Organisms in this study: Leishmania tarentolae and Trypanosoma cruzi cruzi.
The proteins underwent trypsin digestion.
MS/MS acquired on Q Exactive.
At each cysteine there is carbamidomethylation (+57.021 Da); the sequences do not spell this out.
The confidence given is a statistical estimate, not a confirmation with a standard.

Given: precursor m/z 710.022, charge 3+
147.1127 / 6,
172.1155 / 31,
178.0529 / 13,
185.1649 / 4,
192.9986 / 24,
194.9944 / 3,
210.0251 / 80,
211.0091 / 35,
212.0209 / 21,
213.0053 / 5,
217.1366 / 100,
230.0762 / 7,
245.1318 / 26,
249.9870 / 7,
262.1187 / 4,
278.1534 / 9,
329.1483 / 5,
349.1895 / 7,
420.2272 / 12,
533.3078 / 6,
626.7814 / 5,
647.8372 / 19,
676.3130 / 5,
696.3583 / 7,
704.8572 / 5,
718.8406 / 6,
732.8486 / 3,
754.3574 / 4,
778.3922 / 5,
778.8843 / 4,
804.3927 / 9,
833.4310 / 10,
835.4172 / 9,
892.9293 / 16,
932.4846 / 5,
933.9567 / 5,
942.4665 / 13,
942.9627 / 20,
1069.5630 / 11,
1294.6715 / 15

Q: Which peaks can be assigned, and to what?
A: 147.1127 y1 +K, 278.1534 y2 +M, 349.1895 y3 +A, 420.2272 y4 +A, 533.3078 y5 +I, 833.4310 y7 +HY, 1069.5630 y9 +HV, 1294.6715 y11 +PQ, 647.8372 y11(2+), 704.8572 y12(2+) +N, 778.3922 y13(2+) +F, 835.4172 y14(2+) +N, 892.9293 y15(2+) +D, 942.4665 y16(2+) +V, 245.1318 b2 +MI, 933.9567 y16-NH3(2+), 217.1366 a2, 230.0762 int(DN), 262.1187 int(NF), 942.9627 y16(2+) M+1

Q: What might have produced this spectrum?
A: MIVDNFNPQHVHYIAAMK (confidence 99%)

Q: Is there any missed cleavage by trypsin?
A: No missed sites.

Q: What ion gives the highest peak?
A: m/z 217.1366: a2, the first 2 residues (MI), charge 1+, minus CO.